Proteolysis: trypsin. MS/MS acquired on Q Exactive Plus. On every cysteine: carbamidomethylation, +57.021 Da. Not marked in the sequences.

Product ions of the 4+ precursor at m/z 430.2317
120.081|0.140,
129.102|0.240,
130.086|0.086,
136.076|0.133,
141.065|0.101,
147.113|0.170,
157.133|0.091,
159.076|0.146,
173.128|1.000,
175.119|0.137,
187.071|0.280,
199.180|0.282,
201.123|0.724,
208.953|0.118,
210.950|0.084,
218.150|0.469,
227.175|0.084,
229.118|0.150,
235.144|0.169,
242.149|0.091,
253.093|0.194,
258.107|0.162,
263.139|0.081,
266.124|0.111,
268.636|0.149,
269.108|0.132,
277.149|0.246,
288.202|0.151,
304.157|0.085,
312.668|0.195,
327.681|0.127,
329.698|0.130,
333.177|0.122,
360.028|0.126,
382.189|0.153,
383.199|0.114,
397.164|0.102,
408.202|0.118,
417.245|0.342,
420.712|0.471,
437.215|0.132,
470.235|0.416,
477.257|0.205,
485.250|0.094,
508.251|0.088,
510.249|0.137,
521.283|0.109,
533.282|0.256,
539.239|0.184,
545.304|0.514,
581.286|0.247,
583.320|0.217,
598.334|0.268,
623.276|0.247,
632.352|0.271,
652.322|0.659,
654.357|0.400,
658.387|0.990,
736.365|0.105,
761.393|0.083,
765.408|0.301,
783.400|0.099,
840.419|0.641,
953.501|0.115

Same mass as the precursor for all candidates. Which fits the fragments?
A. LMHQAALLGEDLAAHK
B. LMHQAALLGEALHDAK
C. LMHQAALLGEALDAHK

Candidate B. The b and y ion matches total 13 for A, 17 for B and 15 for C.

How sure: almost certain, 99%
Peak assignments: {"y2-NH3": 201.123, "b6": 652.322, "y8": 840.419, "y8^2": 420.712, "y2": 218.150, "y4": 470.235, "y6": 654.357, "b7": 765.408, "b5": 581.286, "y1-H2O": 129.102, "y5": 583.320, "y9^2": 477.257, "y1": 147.113, "int(GEA)": 258.107, "b3": 382.189, "b4": 510.249, "int(ALHD)": 437.215, "y6^2": 327.681, "y3": 333.177, "int(HQAA)": 408.202, "y9": 953.501, "y7-H2O^2": 383.199, "int(MHQ)": 397.164, "y7": 783.400, "y1-NH3": 130.086}